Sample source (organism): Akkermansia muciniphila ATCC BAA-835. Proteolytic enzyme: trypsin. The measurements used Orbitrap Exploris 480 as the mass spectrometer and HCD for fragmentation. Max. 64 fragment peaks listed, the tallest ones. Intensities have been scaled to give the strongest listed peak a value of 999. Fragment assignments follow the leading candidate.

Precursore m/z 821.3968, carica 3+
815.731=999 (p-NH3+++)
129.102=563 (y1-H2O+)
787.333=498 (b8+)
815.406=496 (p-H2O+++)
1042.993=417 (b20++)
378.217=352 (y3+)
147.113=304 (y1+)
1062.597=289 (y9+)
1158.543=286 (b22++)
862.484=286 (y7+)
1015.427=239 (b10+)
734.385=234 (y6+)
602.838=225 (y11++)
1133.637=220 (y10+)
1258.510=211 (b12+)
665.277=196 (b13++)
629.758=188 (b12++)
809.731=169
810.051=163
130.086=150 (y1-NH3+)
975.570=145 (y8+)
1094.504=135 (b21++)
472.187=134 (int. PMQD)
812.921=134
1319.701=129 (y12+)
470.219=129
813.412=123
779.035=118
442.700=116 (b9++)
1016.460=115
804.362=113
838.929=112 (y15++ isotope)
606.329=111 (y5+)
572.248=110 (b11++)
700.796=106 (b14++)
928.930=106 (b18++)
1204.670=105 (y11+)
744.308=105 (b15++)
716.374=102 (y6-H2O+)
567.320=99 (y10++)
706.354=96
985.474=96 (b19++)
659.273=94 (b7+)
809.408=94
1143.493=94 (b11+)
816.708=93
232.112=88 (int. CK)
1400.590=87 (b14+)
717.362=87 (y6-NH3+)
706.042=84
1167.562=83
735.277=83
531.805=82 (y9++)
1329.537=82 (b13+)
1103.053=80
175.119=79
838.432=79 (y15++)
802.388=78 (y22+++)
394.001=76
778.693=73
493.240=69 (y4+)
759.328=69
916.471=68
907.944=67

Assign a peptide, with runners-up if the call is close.
GGGSEDRQPMQDAASLKQLDCKK (confidence 0.99)